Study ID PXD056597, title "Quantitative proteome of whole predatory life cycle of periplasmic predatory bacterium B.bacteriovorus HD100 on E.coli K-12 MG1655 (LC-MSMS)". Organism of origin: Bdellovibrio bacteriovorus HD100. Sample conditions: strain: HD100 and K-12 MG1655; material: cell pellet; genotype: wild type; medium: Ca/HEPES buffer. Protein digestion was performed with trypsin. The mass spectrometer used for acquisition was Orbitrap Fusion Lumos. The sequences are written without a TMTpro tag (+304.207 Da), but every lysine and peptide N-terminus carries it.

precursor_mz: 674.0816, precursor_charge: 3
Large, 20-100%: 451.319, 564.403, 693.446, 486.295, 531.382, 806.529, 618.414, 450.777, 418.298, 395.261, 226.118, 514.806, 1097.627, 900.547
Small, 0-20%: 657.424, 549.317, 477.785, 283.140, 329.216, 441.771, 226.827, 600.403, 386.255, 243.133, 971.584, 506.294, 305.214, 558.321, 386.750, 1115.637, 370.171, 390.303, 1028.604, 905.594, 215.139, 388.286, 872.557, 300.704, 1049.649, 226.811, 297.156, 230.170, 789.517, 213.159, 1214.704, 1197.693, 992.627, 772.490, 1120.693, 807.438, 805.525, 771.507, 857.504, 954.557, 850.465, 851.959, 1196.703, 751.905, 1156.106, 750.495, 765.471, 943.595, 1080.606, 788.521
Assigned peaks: y1 +K at 451.32, y2 +L at 564.40, y3 +E at 693.45, y4 +L at 806.53, y5 +V at 905.59, y6 +S at 992.63, y7 +G at 1049.65, y8 +A at 1120.69, b1 +I at 418.30, b2 +L at 531.38, b3 +S at 618.41, b5 +GP at 772.49, b6 +Q at 900.55, b7 +A at 971.58, b8 +G at 1028.60, b9 +S at 1115.64, b10 +V at 1214.70, y4-H2O at 788.52, b3-H2O at 600.40, b4-H2O at 657.42, b7-NH3 at 954.56, b9-H2O at 1097.63, b10-H2O at 1196.70, a1 at 390.30, int(VL) at 213.16, int(LE-CO) at 215.14, int(PQ) at 226.12, int(LE) at 243.13, int(GPQ) at 283.14, int(PQA) at 297.16, int(SGPQ) at 370.17, cleaved tag at 305.21
Peptide: ILSGPQAGSVLELK, 0.99
Molecular formula: C79[13C]14H160N18[15N]4O26 | Explained intensity: 68% | Bond coverage: 12 of 13 | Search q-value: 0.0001 | Measured neutral mass: 2019.223 Da